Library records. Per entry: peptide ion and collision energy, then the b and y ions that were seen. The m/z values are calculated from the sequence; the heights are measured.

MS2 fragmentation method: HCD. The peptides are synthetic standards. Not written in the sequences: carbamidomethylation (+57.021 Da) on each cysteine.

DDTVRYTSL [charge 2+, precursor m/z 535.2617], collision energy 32
132.102	78	y1
219.134	89	y2
231.061	56	b2
294.143	1	b5^2
320.182	4	y3
332.109	23	b3
420.235	2	y7^2
426.198	3	b7^2
431.177	2	b4
483.245	2	y4
587.278	43	b5
639.346	75	y5
738.414	69	y6
750.342	26	b6
839.462	100	y7
851.389	55	b7
938.421	54	b8
954.489	4	y8

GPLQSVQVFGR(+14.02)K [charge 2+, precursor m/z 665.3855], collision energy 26
147.113	5	y1
155.081	25	b2
268.166	28	b3
374.251	15	y3
396.224	36	b4
483.256	10	b5
521.319	36	y4
531.806	51	y9^2
582.325	12	b6
588.348	17	y10^2
592.333	14	b11^2
620.388	27	y5
636.875	25	y11^2
710.383	5	b7
748.446	74	y6
809.452	18	b8
847.515	38	y7
934.547	100	y8
956.520	4	b9
1062.605	38	y9
1175.690	13	y10

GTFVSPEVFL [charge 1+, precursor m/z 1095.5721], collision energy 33
279.170	26	y2
306.145	25	b3
378.239	14	y3
405.213	25	b4
492.245	32	b5
604.334	100	y5
691.366	6	y6
718.341	22	b7
817.409	15	b8

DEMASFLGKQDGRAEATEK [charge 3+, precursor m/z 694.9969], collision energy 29
147.113	10	y1
245.077	79	b2
276.155	2	y2
376.117	31	b3
377.203	2	y3
431.225	47	y8^2
447.154	13	b4
448.240	5	y4
534.186	4	b5
552.768	3	y10^2
616.815	5	y11^2
645.326	51	y12^2
701.868	36	y13^2
775.402	33	y14^2
818.375	4	b15^2
818.918	100	y15^2
854.437	98	y16^2
861.442	7	y8
904.418	2	b17^2
919.957	50	y17^2
968.939	9	b18^2
1104.528	3	y10
1222.541	12	b11
1289.644	2	y12

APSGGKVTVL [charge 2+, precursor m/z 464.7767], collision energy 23
132.102	16	y1
169.097	20	b2
231.170	5	y2
256.129	5	b3
313.151	1	b4
380.732	3	y8^2
399.229	17	b9^2
429.258	100	y9^2
498.267	1	b6
597.336	4	b7
616.403	3	y6
673.424	10	y7
698.383	10	b8
760.456	43	y8
797.452	19	b9
857.509	3	y9

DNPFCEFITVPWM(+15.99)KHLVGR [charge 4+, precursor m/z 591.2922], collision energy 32
175.119	1	y1
230.077	13	b2
232.140	3	y2
327.130	2	b3
331.209	3	y3
380.543	16	y9^3
413.566	2	y10^3
428.745	2	y7^2
444.293	4	y4
474.198	2	b4
484.943	1	y12^3
521.784	8	y8^2
570.311	100	y9^2
581.352	10	y5
619.845	12	y10^2
630.324	2	y15^3
670.369	18	y11^2
709.447	6	y6
711.697	11	y17^3
726.911	7	y12^2
763.272	3	b6
800.445	4	y13^2
856.482	5	y7
864.966	4	y14^2
910.340	3	b7
944.982	6	y15^2
1018.516	2	y16^2
1042.562	2	y8
1139.614	13	y9
1339.730	1	y11